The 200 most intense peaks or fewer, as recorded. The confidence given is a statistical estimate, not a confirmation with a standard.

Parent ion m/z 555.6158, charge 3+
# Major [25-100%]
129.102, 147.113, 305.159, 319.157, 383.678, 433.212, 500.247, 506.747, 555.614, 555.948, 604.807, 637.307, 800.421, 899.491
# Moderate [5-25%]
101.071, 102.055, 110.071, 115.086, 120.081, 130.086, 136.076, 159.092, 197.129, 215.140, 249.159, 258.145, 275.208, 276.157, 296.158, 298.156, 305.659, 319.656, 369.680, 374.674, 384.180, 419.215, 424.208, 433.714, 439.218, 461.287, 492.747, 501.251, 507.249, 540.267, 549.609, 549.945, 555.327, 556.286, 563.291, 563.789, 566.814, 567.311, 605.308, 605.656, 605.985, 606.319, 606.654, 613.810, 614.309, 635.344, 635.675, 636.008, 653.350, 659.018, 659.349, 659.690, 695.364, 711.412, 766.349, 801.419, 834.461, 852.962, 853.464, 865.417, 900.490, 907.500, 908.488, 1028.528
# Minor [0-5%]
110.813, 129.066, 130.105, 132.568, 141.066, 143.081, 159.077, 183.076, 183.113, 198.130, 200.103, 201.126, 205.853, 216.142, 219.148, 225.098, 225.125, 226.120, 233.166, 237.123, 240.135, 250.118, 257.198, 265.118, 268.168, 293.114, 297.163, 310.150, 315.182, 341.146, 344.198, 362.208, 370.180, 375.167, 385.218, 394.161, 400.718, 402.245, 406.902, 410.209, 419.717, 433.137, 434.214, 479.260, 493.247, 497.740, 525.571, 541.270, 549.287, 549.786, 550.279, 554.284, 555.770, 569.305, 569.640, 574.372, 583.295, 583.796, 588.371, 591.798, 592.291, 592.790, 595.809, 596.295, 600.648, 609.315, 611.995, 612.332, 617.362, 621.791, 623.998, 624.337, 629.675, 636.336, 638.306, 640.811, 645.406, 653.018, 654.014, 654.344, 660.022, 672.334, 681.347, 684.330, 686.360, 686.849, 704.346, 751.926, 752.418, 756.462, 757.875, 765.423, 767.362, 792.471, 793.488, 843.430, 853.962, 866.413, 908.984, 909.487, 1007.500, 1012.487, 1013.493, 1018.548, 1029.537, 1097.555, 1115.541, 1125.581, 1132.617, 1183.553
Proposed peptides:
1) RVEDHEVFLTYEK | firm, 99%
Modifications: none
Monoisotopic mass: 1663.8206 Da
Backbone bonds with an ion: 10 of 12
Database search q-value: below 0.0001
From protein: Phenylalanine--tRNA ligase beta subunit (pheT, F0R9Z1)
Position in protein: 413-425
Neutral mass: 1663.826 Da
Peak assignments:
102.055,immonium E
110.071,immonium H
120.081,b2-NH3++
129.102,y1-H2O
130.086,y1-NH3
130.105,y1-H2O isotope
136.076,immonium Y
147.113,y1
197.129,int. LT-H2O
198.130,int. LT-H2O isotope
215.140,int. LT
216.142,int. LT isotope
237.123,int. TY-CO
258.145,y2-H2O
265.118,int. TY
276.157,y2
293.114,int. YE
310.150,b5-H2O++
319.157,b5++
319.656,b5++ isotope
344.198,int. FLT-H2O
362.208,int. FLT
374.674,b6-H2O++
375.167,b6-NH3++
383.678,b6++
384.180,b6++ isotope
385.218,b3
394.161,int. TYE
400.718,y6++
424.208,b7-H2O++
433.212,b7++
433.714,b7++ isotope
434.214,b7++ 2nd isotope
439.218,y3
497.740,b8-H2O++
500.247,b4
501.251,b4 isotope
506.747,b8++
507.249,int. LTYE
540.267,y4
541.270,y4 isotope
549.609,prec-H2O+++
549.945,prec-H2O+++ isotope
550.279,prec-H2O+++ 2nd isotope
555.614,prec+++
555.948,prec+++ isotope
556.286,prec+++ 2nd isotope
563.291,b9++
563.789,b9++ isotope
583.295,y9++
583.796,y9++ isotope
604.807,b10-H2O++
605.308,b10-H2O++ isotope
609.315,a5
613.810,b10++
614.309,b10++ isotope
635.344,y5-H2O
637.307,b5
638.306,b5 isotope
640.811,y10++
653.350,y5
766.349,b6
800.421,y6
801.419,y6 isotope
865.417,b7
866.413,b7 isotope
899.491,y7
900.490,y7 isotope
1012.487,b8
1013.493,b8 isotope
1028.528,y8
1029.537,y8 isotope
1125.581,b9

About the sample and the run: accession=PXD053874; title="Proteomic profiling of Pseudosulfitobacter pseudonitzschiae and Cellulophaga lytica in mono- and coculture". The study covers Cellulophaga lytica and Pseudosulfitobacter pseudonitzschiae. The sample: material: cells from agar colonies; medium: RMAR agar (1.2% agar). Digestion: trypsin. The spectra come from Orbitrap Exploris 480, and fragmentation was by HCD.